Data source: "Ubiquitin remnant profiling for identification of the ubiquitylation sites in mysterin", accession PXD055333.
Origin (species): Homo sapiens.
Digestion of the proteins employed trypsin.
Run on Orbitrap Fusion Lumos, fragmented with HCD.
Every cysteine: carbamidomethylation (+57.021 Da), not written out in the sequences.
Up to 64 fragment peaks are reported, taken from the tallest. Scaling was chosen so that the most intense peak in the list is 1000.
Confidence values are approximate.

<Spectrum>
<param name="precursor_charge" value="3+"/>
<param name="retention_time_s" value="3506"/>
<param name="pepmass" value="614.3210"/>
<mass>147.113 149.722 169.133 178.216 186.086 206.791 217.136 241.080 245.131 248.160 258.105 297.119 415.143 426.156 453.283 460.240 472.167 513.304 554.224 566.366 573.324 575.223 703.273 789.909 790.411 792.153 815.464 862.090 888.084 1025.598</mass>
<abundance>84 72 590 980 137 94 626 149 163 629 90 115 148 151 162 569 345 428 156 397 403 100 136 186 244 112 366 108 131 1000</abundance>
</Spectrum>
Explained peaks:
147.113: y1
186.086: GQ internal
217.136: a2
245.131: b2
248.160: y2
453.283: PLK(gg) internal
460.240: y4
513.304: y8++
566.366: PLK(gg)L internal
573.324: y5
789.909: y13-H2O++
790.411: y13-H2O++ isotope
815.464: y6
1025.598: y8
Rank 1: IMQEEGQPLK(gg)LPDTK, 0.99
Mods: a diglycine remnant of ubiquitin on K10
Precursor error: +0.6 ppm
Intensity explained: 61%
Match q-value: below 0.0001
Protein: PAT complex subunit CCDC47 (CCDC47, Q96A33)
Species: Homo sapiens
Precursor neutral mass: 1839.941 Da
Order not fixed by the main ion series: I1-M2, Q3-Q7, P8-L9, P12-D13